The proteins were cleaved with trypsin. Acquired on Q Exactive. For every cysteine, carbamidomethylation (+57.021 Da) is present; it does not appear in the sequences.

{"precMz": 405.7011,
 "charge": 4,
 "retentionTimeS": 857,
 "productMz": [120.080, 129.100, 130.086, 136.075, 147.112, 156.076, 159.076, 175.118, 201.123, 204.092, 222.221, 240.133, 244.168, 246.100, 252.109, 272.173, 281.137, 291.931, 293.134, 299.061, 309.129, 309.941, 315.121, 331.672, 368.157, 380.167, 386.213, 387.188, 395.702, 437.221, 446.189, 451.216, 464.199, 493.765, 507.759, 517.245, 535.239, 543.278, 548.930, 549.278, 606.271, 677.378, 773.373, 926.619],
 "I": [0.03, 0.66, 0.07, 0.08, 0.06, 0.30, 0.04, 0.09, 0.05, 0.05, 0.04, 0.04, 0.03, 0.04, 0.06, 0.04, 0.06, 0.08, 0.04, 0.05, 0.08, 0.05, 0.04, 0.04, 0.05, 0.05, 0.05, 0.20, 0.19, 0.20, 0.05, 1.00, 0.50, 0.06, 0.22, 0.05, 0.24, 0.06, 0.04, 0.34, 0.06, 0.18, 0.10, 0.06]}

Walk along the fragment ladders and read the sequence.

The 4+ precursor at m/z 405.7011 corresponds to a neutral mass of 1618.775 Da.

In the y series, reading runs from the C-terminus and begins at water plus a proton (19.018):
y1 156.076: +137.058 = H
y2 293.134: +137.058 = H
y? 464.199: +171.065 = a gap that could be G + N
y? 535.239: +71.040 = A
y? 606.271: +71.032 = A
Subtracting the last y ion from MH+: 1013.51 = a stretch that the mass alone does not identify

From a start of one proton (1.007), the b ions read from the N-terminal end:
b? 517.245: +516.238 = a stretch that the mass alone does not identify
b? 773.373: +256.128 = possibly Q + Q

From b 773.373, y 606.271 and the neutral mass: 241.15 = a gap that could be L/I + Q

These singly charged ions give only part of the sequence: <gap 516.238><gap 256.128><gap 241.15>AA<gap 171.065>HH.

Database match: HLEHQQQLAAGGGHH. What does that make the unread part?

Gap 516.238 -> HLEH (516.244)
Gap 256.128 -> QQ (256.117)
Gap 241.15 -> QL (241.143)
Gap 171.065 -> GGG (171.064)
Peptide mass: 1618.771 Da (calculated).

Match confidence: 99%
Fragment assignments:
156.076  y1
293.134  y2
204.092  y4 2+
464.199  y5
535.239  y6
606.271  y7
517.245  b4
773.373  b6
387.188  b6 2+
451.216  b7 2+
507.759  b8 2+
543.278  b9 2+
252.109  int(GGH)
309.129  int(GGGH)